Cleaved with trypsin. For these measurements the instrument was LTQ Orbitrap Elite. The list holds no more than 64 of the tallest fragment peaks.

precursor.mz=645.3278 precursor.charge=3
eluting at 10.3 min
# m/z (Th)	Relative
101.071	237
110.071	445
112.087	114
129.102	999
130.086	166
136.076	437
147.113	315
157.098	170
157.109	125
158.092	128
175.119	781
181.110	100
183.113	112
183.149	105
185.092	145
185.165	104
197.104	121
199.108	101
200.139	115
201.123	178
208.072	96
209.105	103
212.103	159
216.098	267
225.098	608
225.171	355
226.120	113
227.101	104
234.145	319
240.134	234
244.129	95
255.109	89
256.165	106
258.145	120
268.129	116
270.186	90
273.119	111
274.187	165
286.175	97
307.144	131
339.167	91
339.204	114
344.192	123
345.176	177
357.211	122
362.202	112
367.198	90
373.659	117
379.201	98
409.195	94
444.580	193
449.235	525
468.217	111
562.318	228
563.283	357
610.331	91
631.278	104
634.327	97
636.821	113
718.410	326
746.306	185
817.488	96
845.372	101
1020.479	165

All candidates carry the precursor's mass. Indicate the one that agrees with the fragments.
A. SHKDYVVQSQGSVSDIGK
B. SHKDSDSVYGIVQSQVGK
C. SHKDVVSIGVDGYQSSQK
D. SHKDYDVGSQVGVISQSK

D - SHKDYDVGSQVGVISQSK. Matched b and y ions by option: 4 for A, 3 for B, 5 for C and 13 for D.

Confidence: 99%
Interpreted peaks: 101.071 is Q immonium; 110.071 is H immonium; 129.102 is y1-H2O; 130.086 is y1-NH3; 136.076 is Y immonium; 147.113 is y1; 197.104 is a2; 225.098 is b2; 226.120 is internal VGS-H2O; 234.145 is y2; 244.129 is internal VGS; 255.109 is internal GSQ-H2O; 256.165 is internal VGV; 273.119 is internal GSQ; 307.144 is b5-H2O 2+; 344.192 is y3-H2O; 345.176 is y3-NH3; 357.211 is internal GVIS; 362.202 is y3; 373.659 is b6 2+; 449.235 is y4; 468.217 is b4; 562.318 is y5; 631.278 is b5; 718.410 is y7; 746.306 is b6; 817.488 is y8; 845.372 is b7